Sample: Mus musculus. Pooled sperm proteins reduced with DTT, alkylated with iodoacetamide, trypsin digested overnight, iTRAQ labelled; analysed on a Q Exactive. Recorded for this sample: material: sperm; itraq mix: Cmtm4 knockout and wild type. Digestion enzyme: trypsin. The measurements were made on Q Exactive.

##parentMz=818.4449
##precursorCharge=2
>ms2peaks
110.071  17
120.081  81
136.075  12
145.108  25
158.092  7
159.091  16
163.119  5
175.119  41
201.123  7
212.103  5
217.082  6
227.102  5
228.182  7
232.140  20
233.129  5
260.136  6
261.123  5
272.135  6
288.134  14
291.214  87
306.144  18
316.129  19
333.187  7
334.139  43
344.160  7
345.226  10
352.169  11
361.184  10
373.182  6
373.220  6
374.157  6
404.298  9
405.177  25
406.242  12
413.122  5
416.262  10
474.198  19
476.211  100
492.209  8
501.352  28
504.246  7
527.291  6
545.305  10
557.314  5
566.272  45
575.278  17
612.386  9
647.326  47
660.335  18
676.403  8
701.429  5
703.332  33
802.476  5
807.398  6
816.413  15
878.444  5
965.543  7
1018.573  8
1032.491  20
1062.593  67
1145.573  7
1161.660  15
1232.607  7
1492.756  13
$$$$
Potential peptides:
#1 [iTRAQ4plex]-SLAEDFAEQPIK[iTRAQ4plex] (confidence 99%)
Molecular formula: C68[13C]6H118N16[15N]2O23
Precursor error: -0.4 ppm
Precursor neutral mass: 1634.875 Da
Order not shown by the fragments: E8-Q9
Peak labels: y1 at 291.214 | y2 at 404.298 | y3 at 501.352 | b1 at 232.140 | b2 at 345.226 | b3 at 416.262 | b4 at 545.305 | b5 at 660.335 | b6 at 807.398 | b7 at 878.444 | b10 at 1232.607 | y4-17 at 612.386 | y6-18^2 at 406.242 | b4-18 at 527.291 | internal DFA at 334.139 | internal FAEQ at 476.211 | imm F at 120.081 | tag ion at 145.108